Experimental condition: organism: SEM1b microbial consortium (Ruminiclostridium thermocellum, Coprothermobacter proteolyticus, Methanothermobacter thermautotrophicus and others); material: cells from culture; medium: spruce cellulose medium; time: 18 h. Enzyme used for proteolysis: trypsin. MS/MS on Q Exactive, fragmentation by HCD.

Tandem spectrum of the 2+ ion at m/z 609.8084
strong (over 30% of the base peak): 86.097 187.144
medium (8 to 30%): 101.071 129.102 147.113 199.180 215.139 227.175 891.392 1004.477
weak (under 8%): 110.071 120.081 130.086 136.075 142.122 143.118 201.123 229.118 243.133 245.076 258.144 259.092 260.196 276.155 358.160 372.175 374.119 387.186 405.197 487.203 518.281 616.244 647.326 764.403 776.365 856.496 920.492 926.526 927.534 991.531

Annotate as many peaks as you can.
a2 at 187.144; immonium L/I at 86.097; b2 at 215.139; internal LL-CO at 199.180; y8 at 1004.477; internal LL at 227.175; y7 at 891.392; y1 at 147.113; y1-H2O at 129.102; internal LDEE at 487.203; y3 at 405.197; y3-H2O at 387.186; y6 at 776.365; internal DEE at 374.119; y2 at 276.155; y4 at 518.281; y2-H2O at 258.144; y1-NH3 at 130.086; internal LD at 229.118; internal DE at 245.076; internal EE at 259.092; y5 at 647.326; internal EEI at 372.175; internal LD-CO at 201.123; internal LDE at 358.160; internal EI at 243.133

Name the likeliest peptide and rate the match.
TLLDEEIEQ[Deamidated]K
Conf.: firm
Also possible: none close

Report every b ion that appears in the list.
b2.